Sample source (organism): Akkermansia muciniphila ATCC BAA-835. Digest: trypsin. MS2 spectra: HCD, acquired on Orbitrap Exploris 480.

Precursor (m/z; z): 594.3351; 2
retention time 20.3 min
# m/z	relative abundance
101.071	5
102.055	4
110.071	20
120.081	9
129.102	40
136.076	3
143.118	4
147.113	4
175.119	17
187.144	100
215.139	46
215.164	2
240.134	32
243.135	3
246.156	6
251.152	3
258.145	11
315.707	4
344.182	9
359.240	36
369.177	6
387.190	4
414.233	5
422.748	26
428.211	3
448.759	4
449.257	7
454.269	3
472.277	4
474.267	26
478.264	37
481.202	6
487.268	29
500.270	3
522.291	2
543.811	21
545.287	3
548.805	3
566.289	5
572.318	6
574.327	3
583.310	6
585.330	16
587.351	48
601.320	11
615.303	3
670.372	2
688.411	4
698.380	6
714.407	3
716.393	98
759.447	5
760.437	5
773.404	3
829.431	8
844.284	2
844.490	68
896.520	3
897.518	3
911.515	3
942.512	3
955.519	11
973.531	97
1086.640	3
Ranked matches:
  TLEKEIDLAR | 99%
PTMs: none
Monoisotopic mass: 1186.6558 Da
Bonds covered: 9 of 9
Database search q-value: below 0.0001
Protein match: Putative PAS/PAC sensor protein (Amuc_1516, B2ULF0)
Taxon: Akkermansia muciniphila
Ion assignments: 187.144 a2, 716.393 y6, 973.531 y8, 844.490 y7, 587.351 y5, 215.139 b2, 478.264 y8-H2O++, 359.240 y3, 240.134 int EK-H2O, 487.268 y8++, 422.748 y7++, 474.267 y4, 543.811 y9++, 175.119 y1, 585.330 precursor-H2O++, 601.320 b5, 258.145 int EK, 955.519 y8-H2O, 344.182 b3, 829.431 b7, 369.177 int EKE-H2O, 246.156 y2, 583.310 b5-H2O, 698.380 y6-H2O, 414.233 y7-NH3++, 102.055 E immonium, 472.277 b4, 387.190 int EKE, 714.407 b6, 454.269 b4-H2O, 942.512 b8, 243.135 int LE, 500.270 int LEKE